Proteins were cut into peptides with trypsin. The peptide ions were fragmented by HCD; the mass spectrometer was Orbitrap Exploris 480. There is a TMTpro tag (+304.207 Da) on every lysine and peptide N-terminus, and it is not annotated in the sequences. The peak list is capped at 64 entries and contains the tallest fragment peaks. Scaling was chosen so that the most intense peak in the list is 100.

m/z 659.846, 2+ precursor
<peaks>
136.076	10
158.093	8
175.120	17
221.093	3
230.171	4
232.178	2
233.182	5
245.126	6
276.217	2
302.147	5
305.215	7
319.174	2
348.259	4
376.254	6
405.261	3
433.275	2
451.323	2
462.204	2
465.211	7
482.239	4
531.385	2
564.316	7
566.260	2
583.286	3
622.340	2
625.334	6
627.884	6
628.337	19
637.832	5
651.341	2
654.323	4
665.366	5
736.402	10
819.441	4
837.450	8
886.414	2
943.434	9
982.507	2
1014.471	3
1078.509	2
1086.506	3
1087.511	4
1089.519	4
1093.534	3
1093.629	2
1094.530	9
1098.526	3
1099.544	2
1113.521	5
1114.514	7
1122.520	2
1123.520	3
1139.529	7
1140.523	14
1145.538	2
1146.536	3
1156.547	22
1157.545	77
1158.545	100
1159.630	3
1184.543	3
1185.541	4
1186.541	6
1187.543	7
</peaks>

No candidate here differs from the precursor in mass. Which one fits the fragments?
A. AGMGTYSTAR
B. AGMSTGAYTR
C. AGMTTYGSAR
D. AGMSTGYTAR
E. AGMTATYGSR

Answer: E (AGMTATYGSR). Matched b and y fragment ions: 6 for A, 7 for B, 8 for C, 7 for D and 13 for E.

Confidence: 99%
Interpreted peaks: 175.120 = y1 | 736.402 = b5 | 136.076 = imm Y | 943.434 = y9 | 837.450 = b6 | 158.093 = y1-NH3 | 564.316 = b3 | 465.211 = y4-NH3 | 305.215 = tag ion | 376.254 = b1 | 245.126 = y2-NH3 | 302.147 = y3-NH3 | 665.366 = b4 | 348.259 = a1 | 654.323 = y6 | 482.239 = y4 | 819.441 = b6-H2O | 583.286 = y5 | 886.414 = y8 | 319.174 = y3 | 433.275 = b2 | 566.260 = y5-NH3 | 982.507 = b7-H2O